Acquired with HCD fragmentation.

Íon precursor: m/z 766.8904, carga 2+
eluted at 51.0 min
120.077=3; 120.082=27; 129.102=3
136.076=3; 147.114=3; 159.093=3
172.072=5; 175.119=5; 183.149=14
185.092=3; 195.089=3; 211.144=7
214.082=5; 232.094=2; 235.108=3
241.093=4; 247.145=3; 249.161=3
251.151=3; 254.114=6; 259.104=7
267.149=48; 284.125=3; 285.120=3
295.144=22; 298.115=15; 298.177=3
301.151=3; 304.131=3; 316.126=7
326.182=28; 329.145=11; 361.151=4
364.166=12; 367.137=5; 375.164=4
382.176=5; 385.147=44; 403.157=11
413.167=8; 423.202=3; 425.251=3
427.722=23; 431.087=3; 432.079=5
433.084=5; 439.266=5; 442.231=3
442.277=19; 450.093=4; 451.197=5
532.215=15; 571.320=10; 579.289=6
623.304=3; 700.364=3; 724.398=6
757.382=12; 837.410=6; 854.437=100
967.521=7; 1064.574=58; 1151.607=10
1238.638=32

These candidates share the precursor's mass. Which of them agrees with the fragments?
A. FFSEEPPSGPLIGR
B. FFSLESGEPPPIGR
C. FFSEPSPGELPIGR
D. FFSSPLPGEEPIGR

Chosen: D (FFSSPLPGEEPIGR). Matched b and y ions stand at 5 for A, 6 for B, 6 for C and 13 for D.

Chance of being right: 99%
Fragment annotation: 120.082 [immonium F]; 175.119 [y1]; 183.149 [int PL-CO]; 185.092 [int SP]; 211.144 [int PL]; 235.108 [int FS]; 267.149 [a2]; 284.125 [int PGE]; 295.144 [b2]; 298.177 [int SPL]; 364.166 [b3-H2O]; 382.176 [b3]; 413.167 [int PGEE]; 425.251 [y4-NH3]; 427.722 [y8++]; 442.277 [y4]; 451.197 [b4-H2O]; 571.320 [y5]; 623.304 [int PLPGEE]; 700.364 [y6]; 757.382 [y7]; 837.410 [y8-NH3]; 854.437 [y8]; 967.521 [y9]; 1064.574 [y10]; 1151.607 [y11]; 1238.638 [y12]